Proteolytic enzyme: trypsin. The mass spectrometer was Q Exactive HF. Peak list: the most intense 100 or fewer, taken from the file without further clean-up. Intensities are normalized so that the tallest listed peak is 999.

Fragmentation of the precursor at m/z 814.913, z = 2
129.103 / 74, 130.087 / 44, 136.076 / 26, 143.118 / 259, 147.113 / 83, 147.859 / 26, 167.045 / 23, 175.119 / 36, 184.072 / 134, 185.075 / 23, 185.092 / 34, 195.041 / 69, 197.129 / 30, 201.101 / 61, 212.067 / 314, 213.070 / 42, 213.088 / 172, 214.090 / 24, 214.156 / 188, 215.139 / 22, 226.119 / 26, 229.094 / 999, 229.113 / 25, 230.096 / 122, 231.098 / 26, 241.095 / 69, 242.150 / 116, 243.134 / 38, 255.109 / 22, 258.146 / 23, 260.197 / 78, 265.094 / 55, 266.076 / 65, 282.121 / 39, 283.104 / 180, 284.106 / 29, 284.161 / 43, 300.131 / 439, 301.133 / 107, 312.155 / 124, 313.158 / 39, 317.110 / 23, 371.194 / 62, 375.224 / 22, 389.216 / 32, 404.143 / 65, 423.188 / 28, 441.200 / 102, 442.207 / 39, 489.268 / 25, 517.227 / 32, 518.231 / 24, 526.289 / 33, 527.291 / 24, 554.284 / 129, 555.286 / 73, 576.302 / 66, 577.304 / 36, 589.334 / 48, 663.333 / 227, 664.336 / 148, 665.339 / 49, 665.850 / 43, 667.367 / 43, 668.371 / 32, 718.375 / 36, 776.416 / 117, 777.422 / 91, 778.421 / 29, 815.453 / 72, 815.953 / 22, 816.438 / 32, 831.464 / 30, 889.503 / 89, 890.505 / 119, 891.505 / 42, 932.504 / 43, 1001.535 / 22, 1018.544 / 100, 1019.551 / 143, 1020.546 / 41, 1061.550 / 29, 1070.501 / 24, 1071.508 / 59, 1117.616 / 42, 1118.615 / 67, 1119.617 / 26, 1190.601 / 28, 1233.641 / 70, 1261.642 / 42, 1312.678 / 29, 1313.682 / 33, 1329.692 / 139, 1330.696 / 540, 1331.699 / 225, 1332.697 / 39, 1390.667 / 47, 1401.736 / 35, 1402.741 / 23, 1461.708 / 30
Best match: NNAPDVELISSNDIK
Probability: 99%
Modified residues: none
Chemical formula: C68H113N19O27
Intensity explained: 58%
Bonds covered: 12 of 14
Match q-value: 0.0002
Measured neutral mass: 1627.811 Da
Stretches of unproven order: P4-D5
Annotation: 147.113 y1, 260.197 y2, 375.224 y3, 489.268 y4, 576.302 y5, 663.333 y6, 776.416 y7, 889.503 y8, 1018.544 y9, 1117.616 y10, 1329.692 y12, 229.094 b2, 300.131 b3, 129.103 y1-H2O, 130.087 y1-NH3, 1312.678 y12-NH3, 212.067 b2-NH3, 282.121 b3-H2O, 283.104 b3-NH3, 201.101 a2, 185.092 int(PD-CO), 213.088 int(PD), 215.139 int(EL-CO), 243.134 int(EL), 312.155 int(PDV), 317.110 int(SND), 404.143 int(SSND), 441.200 int(PDVE), 554.284 int(PDVEL), 667.367 int(PDVELI), 213.070 b2-NH3 13C, 214.090 int(PD) 13C, 230.096 b2 13C, 231.098 b2 13C2, 284.106 b3-NH3 13C, 301.133 b3 13C, 313.158 int(PDV) 13C, 442.207 int(PDVE) 13C, 555.286 int(PDVEL) 13C, 577.304 y5 13C, 664.336 y6 13C, 665.339 y6 13C2, 668.371 int(PDVELI) 13C, 777.422 y7 13C, 778.421 y7 13C2, 1313.682 y12-NH3 13C